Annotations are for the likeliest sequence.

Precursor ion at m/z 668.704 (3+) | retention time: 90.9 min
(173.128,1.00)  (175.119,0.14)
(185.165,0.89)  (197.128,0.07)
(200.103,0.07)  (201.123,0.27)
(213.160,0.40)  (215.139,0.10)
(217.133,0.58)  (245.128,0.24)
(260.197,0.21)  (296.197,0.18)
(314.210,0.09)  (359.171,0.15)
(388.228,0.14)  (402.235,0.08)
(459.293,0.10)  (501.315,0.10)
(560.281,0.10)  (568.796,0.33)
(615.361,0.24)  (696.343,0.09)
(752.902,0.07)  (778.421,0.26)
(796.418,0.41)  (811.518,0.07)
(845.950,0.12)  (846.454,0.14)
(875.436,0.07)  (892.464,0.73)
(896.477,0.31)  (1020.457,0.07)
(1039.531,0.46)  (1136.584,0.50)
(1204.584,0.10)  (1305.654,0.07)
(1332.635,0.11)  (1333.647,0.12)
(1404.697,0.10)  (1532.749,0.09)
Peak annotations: {"185.165": "a2", "213.160": "b2", "260.197": "y2", "296.197": "b3-H2O", "314.210": "b3", "459.293": "y4", "752.902": "y13²⁺", "796.418": "y14²⁺", "845.950": "y15²⁺", "846.454": "y15²⁺+i", "896.477": "y16²⁺"}
Best hit: VLTVSC[+57.0215]DVYRPAAIAQLK (prob. 90%)
Mods: carbamidomethylation on C6
Molecular formula: C89H150N24O26S
Bonds covered: 6 of 17
Taxon: Cupriavidus metallidurans
Residues whose order the peaks leave open: V1-L2, C6-I14, A15-Q16, L17-K18

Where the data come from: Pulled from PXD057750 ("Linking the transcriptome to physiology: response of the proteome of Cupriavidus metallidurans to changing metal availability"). organism=Cupriavidus metallidurans CH34. Proteolytic enzyme: trypsin. Fragment spectra were generated by HCD and measured on Orbitrap Exploris 480.